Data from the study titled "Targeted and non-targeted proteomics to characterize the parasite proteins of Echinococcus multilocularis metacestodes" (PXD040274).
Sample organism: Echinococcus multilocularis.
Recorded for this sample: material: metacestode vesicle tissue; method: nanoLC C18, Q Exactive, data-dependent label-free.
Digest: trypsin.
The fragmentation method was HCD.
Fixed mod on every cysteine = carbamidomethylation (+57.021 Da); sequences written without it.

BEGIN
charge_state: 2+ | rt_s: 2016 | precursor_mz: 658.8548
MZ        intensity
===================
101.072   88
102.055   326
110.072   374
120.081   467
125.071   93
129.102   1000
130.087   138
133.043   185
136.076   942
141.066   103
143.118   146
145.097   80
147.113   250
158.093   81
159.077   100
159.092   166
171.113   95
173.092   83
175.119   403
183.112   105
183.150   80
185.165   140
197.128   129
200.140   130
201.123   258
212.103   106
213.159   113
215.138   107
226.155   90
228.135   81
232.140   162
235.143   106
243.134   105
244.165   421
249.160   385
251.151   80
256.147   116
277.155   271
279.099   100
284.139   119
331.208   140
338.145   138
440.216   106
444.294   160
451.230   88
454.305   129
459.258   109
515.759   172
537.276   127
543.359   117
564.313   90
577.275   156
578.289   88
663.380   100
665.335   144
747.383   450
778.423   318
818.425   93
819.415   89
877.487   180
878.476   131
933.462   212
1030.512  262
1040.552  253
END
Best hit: LYYVLQYAQR
Reliability: 0.99
Other possibilities: n/a
PTMs: none; Molecular formula: C63H93N15O16; Matched intensity: 27%; Backbone bonds with an ion: 6 of 9; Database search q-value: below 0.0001; Protein: 3-phosphoinositide-dependent protein kinase 1 (EmuJ_000723900, A0A068Y576); Observed mass: 1315.695 Da
Ions assigned:
136.076	immonium Y
175.119	y1
249.160	a2
778.423	y6
277.155	b2
1040.552	y8
877.487	y7
665.335	y5
537.276	y4
440.216	b3
101.072	immonium Q
158.093	y1-NH3